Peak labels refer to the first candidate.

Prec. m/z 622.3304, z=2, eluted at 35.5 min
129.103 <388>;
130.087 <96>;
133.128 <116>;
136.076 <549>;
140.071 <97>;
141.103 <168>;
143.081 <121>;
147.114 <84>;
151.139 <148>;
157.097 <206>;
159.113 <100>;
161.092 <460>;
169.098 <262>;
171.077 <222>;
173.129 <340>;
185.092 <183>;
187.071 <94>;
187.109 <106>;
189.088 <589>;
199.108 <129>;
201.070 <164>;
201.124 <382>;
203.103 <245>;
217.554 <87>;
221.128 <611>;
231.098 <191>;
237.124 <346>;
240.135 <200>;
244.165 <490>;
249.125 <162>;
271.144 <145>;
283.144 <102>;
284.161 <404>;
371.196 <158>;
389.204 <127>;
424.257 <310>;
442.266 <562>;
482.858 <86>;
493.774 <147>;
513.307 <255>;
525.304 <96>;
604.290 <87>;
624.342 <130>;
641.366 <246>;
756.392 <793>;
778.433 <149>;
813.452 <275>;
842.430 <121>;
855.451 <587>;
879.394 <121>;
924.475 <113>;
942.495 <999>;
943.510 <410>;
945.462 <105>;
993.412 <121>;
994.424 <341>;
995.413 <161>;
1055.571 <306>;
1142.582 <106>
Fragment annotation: {"147.114": "y1", "244.165": "y2", "442.266": "y4", "513.307": "y5", "641.366": "y6", "756.392": "y7", "855.451": "y8", "942.495": "y9", "1055.571": "y10", "189.088": "b2", "389.204": "b4", "129.103": "y1-18", "130.087": "y1-17", "424.257": "y4-18", "624.342": "y6-17", "924.475": "y9-18", "171.077": "b2-18", "284.161": "b3-18", "371.196": "b4-18", "161.092": "a2", "141.103": "int(AP-28)", "159.113": "int(SV-28)", "169.098": "int(AP)", "173.129": "int(SL-28)", "187.109": "int(SV)", "199.108": "int(PT)", "201.124": "int(SL)"}
Likeliest peptide: TSLSVDQAPTPK
Estimated confidence: 99%
Calculated mass: 1242.6456 Da; Bonds covered: 9 of 11; Organism: Homo sapiens; Precursor neutral mass: 1242.646 Da; Order not fixed by the main ion series: T1-S2, P9-T10

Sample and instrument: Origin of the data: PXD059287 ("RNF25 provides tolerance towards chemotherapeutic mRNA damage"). The sample was obtained from Homo sapiens. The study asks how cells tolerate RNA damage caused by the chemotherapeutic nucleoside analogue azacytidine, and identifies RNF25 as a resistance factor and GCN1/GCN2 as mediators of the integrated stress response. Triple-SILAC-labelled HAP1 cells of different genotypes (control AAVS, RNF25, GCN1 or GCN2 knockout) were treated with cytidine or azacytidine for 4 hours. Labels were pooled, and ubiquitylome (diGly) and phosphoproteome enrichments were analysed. SILAC HAP1 lysates (RIPA, 500 mM NaCl, sonication) pooled 1:1:1, acetone precipitated, trypsin digested; diGly antibody or TiO2 enrichment, SCX fractionation, StageTips; nanoLC C18 55 cm, DDA top15 HCD on Orbitrap. Digestion of the proteins employed trypsin. Instrument and fragmentation method: Q Exactive Plus, HCD.